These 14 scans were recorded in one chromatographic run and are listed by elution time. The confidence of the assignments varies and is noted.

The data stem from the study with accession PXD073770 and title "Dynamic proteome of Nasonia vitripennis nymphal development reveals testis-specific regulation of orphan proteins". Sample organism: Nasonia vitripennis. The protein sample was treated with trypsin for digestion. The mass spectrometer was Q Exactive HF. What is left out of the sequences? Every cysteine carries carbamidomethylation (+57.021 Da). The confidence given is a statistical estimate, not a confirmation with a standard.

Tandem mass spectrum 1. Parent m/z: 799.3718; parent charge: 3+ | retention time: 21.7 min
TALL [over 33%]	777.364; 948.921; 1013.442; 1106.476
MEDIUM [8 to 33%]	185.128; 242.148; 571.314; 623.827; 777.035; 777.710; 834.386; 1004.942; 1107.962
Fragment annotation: no assignments
Assignment: none found

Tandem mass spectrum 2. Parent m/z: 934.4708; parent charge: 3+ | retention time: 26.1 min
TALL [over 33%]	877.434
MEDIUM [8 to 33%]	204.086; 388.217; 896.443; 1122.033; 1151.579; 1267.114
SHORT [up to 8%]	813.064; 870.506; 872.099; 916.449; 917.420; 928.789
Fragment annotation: no assignments
Assignment: not identified

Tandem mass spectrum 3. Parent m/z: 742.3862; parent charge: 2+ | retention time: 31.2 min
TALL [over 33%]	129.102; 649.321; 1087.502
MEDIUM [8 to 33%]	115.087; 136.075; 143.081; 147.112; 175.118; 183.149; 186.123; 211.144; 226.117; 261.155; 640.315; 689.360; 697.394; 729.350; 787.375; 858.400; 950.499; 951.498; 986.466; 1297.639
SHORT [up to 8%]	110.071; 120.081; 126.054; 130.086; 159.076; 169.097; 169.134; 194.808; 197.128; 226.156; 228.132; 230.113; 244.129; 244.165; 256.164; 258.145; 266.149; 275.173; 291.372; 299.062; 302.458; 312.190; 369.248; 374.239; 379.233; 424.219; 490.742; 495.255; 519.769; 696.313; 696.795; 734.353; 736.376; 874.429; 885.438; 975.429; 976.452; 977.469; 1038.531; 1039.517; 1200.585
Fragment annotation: no assignments
Assignment: unassigned

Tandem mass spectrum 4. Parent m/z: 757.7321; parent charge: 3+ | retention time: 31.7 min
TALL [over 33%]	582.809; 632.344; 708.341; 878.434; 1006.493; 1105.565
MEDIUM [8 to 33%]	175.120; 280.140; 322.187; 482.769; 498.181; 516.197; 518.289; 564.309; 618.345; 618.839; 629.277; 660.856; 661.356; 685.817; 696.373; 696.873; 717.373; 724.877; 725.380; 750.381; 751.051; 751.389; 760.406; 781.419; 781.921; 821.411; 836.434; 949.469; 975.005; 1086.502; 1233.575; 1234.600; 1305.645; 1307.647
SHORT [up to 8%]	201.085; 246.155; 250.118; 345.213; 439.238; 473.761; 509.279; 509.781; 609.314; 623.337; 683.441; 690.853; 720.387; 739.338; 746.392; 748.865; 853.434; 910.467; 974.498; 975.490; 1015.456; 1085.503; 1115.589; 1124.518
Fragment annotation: no assignments
Assignment: unassigned

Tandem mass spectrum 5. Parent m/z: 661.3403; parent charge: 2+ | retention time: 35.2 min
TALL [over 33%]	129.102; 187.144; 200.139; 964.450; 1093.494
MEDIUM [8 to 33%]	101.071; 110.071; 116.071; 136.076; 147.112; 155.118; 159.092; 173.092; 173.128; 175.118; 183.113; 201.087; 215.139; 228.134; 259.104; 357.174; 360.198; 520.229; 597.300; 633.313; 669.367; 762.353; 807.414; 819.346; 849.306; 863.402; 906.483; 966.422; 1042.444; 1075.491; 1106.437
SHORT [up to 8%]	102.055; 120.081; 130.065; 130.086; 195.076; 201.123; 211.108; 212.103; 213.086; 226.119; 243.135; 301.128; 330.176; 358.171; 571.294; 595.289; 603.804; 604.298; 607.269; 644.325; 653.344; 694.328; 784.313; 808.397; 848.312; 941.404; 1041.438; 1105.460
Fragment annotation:
y1 +P: 116.07
b2 +AK: 200.14
b6: 694.33
b7 +I: 807.41
b8 +V: 906.48
b10^2+ +WN: 603.80
y2-18: 212.10
y2-17: 213.09
y7-17: 863.40
b2-17: 183.11
b10-17^2+: 595.29
immonium Q: 101.07
immonium H: 110.07
immonium W: 159.09
Assignment: AKNQDHIVWNP
Probability correct: 60%
Other candidates: something unlisted, 40%
Likely co-fragmented peptide: NIETTELCGGAR, charge 2, m/z 660.82; its peaks: y1 175.12, b2 228.13, b3 357.17, y4 360.20, y5 520.23, y6 633.31, y7 762.35, y9 964.45, y10 1093.49

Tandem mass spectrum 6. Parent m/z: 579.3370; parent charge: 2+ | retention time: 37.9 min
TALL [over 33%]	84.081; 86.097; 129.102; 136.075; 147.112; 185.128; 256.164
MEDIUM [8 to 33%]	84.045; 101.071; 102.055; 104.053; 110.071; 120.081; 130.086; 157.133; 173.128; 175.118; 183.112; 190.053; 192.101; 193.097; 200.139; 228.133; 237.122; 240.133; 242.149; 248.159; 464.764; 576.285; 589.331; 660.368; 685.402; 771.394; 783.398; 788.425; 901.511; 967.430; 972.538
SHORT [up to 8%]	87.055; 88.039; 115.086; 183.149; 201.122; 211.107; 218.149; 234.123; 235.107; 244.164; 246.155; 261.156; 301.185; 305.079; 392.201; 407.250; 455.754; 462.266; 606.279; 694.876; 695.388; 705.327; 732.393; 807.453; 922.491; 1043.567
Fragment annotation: no assignments
Assignment: no confident match

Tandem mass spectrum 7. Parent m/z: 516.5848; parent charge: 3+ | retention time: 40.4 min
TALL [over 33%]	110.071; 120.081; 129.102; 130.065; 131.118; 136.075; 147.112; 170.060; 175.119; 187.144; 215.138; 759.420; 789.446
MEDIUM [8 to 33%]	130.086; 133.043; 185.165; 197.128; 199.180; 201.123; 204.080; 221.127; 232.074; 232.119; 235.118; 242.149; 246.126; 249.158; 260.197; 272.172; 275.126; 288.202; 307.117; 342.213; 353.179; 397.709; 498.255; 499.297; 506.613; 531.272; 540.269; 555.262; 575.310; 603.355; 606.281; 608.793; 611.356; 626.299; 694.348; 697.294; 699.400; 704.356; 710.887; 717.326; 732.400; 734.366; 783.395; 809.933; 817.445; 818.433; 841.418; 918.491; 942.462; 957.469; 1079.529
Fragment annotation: no assignments
Assignment: no reliable match

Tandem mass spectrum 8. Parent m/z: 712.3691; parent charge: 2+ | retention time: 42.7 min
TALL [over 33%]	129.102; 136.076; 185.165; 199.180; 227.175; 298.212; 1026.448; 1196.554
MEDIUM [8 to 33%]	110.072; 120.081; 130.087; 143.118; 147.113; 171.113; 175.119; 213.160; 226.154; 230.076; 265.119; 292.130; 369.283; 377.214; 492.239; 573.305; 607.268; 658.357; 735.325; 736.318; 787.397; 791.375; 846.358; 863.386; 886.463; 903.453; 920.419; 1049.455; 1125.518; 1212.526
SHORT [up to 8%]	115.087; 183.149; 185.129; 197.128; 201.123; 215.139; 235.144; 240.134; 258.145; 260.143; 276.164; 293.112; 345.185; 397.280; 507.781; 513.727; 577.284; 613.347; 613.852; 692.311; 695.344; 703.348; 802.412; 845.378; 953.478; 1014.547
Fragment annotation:
y1 +R: 175.12
y2 +T: 276.16
y3 +T: 377.21
y4 +D: 492.24
y5 +D: 607.27
y6 +Q: 735.33
y7 +Q: 863.39
y8 +Y: 1026.45
y8^2+: 513.73
y9 +V: 1125.52
y10 +A: 1196.55
b2 +LI: 227.18
b3 +A: 298.21
b4 +V: 397.28
y7-18: 845.38
y7-17: 846.36
a2: 199.18
a4: 369.28
precursor-17^2+: 703.35
int(AV-28): 143.12
int(AV): 171.11
int(IA): 185.13
int(YQ): 292.13
immonium Y: 136.08
Assignment: LIAVYQQDDTTR at M+1
Probability correct: 90%
Modifications: none
Bond coverage: 10 of 11

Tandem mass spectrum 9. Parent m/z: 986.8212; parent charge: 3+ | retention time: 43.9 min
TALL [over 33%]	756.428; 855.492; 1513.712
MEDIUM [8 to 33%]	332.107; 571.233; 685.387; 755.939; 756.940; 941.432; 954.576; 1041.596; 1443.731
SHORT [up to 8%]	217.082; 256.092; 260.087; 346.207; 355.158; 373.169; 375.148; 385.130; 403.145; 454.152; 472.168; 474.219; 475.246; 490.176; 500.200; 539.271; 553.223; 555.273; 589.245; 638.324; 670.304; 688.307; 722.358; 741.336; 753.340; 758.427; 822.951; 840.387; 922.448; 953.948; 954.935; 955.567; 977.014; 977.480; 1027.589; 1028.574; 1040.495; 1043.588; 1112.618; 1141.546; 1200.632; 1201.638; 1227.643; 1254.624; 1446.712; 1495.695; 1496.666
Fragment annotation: no assignments
Assignment: no confident match

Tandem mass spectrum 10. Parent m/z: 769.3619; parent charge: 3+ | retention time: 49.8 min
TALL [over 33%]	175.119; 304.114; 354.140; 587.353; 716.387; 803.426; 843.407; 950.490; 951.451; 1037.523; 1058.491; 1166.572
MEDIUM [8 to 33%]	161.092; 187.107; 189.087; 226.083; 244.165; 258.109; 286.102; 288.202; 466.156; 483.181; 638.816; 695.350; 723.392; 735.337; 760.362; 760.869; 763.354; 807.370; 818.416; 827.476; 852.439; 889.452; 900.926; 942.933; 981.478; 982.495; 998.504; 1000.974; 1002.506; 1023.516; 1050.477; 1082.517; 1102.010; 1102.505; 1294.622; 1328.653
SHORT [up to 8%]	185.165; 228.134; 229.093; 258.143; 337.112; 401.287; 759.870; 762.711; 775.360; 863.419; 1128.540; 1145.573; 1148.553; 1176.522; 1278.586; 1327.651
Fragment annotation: no assignments
Assignment: not identified

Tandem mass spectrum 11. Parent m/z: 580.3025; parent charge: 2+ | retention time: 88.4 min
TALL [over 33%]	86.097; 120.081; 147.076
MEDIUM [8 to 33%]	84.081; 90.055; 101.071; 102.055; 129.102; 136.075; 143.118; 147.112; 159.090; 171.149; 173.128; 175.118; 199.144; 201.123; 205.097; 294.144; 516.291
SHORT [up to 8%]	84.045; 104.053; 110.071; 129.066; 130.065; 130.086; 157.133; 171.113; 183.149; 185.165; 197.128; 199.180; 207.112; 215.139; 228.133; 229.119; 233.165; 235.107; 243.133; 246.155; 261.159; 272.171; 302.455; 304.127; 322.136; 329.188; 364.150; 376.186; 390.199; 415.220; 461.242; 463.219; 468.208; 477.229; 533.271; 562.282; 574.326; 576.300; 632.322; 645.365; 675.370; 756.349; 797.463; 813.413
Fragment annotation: no assignments
Assignment: unidentified

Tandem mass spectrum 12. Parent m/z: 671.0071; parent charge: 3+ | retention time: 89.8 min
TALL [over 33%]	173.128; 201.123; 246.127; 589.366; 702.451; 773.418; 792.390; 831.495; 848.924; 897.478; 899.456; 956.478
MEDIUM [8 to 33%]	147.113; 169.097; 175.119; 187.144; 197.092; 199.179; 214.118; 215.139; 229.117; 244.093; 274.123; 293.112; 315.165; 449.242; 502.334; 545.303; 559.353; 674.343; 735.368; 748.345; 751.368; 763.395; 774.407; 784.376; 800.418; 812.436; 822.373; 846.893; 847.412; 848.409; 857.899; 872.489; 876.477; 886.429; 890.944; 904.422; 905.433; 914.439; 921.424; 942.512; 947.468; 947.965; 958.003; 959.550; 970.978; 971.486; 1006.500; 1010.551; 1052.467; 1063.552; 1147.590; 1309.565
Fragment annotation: no assignments
Assignment: not identified

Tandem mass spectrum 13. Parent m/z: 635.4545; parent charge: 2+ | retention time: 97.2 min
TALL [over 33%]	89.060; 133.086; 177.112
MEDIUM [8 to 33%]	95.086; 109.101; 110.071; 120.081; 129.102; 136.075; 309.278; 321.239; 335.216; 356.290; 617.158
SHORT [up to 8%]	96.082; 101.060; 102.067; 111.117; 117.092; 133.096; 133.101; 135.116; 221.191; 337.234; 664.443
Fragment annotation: no assignments
Assignment: unidentified

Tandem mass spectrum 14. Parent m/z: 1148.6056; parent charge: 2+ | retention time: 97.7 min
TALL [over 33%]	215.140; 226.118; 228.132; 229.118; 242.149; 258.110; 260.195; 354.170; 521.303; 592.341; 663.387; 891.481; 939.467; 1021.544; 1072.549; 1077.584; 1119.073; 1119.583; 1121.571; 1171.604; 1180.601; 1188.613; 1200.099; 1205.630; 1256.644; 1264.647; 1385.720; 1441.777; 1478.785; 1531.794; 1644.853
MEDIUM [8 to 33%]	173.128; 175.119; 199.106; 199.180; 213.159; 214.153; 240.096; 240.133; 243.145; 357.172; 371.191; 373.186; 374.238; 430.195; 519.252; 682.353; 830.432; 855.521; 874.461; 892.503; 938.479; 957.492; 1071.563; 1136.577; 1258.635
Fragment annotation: no assignments
Assignment: not identified